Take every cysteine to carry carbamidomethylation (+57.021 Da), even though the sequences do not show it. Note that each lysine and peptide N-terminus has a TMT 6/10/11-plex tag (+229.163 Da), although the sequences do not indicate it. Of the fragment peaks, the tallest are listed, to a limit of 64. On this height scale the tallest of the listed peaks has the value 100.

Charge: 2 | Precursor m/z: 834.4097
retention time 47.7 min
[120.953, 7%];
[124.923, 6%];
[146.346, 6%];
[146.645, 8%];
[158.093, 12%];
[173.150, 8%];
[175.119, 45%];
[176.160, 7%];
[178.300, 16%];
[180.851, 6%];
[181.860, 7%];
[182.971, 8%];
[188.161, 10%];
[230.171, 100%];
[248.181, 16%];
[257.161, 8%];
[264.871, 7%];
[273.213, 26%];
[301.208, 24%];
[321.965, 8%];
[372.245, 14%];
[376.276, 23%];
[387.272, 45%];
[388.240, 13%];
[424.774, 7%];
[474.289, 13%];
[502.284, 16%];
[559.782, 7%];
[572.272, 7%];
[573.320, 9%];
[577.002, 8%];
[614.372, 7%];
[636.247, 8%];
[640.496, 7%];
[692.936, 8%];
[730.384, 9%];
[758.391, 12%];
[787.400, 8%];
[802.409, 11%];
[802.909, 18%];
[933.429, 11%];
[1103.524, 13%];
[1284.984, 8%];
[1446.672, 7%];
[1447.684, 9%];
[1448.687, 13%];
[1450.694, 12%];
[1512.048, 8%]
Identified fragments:
m/z 175.119: y1
m/z 387.272: y3
m/z 730.384: y6
m/z 301.208: b1
m/z 388.240: b2
m/z 502.284: b3
m/z 573.320: b4
m/z 158.093: y1-NH3
m/z 257.161: y2-NH3
m/z 787.400: b6-CH4SO
m/z 273.213: a1
m/z 474.289: a3
m/z 802.409: precursor-CH4SO++
m/z 230.171: intact tag
m/z 802.909: precursor-CH4SO++ isotope
Hits:
* ASNAM[Oxidation]MSNNDLVR: 60%
* ASNAMM[Oxidation]SNNDLVR: 40%
Protein: Tropomodulin-1 (Tmod1, P49813)
Residues: 328-340
Neutral mass: 1666.805 Da

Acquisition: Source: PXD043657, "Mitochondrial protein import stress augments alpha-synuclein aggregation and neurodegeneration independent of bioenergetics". Organism: Mus musculus. Cleavage enzyme: trypsin. Spectra were acquired on Orbitrap Fusion Lumos.